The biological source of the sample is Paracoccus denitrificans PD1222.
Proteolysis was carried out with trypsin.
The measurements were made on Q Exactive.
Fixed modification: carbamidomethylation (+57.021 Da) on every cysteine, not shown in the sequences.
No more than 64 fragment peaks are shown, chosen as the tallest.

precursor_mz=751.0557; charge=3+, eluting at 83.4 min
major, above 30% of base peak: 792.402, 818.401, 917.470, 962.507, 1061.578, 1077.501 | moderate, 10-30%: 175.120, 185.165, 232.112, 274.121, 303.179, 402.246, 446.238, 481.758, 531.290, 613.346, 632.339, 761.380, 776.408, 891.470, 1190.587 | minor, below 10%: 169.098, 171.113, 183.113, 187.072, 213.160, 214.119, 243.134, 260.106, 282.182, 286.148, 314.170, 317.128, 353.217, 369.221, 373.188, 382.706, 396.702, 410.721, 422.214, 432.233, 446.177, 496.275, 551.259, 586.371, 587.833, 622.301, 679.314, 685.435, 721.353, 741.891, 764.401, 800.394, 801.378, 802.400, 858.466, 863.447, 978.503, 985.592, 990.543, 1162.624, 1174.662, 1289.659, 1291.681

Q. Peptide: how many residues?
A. Length: 22 residues.

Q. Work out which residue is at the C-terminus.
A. Arginine [R].

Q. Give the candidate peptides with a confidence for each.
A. {"AAAAHEAGLVAVICVGETEVQR": "99%"}

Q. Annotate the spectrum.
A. {"y7": 818.401, "b11": 962.507, "y9": 1077.501, "b12": 1061.578, "y8": 917.470, "b9": 792.402, "b11²⁺": 481.758, "b10": 891.470, "y4": 531.290, "y10": 1190.587, "y5": 632.339, "b10²⁺": 446.238, "y1": 175.120, "y6": 761.380, "int(CV-CO)": 232.112, "int(LV-CO)": 185.165, "y3": 402.246, "y2": 303.179, "int(IC)": 274.121, "b8": 679.314, "b13": 1174.662, "b6": 551.259, "int(CV)": 260.106, "int(GL)": 171.113, "b7": 622.301, "int(LV)": 213.160, "y7-H2O": 800.394, "int(CVG)": 317.128, "y7-NH3": 801.378, "int(VIC)": 373.188, "int(GE)": 187.072, "y2-NH3": 286.148, "a9": 764.401, "b9²⁺": 396.702, "y11": 1289.659, "b13²⁺": 587.833, "b5": 422.214, "b3": 214.119}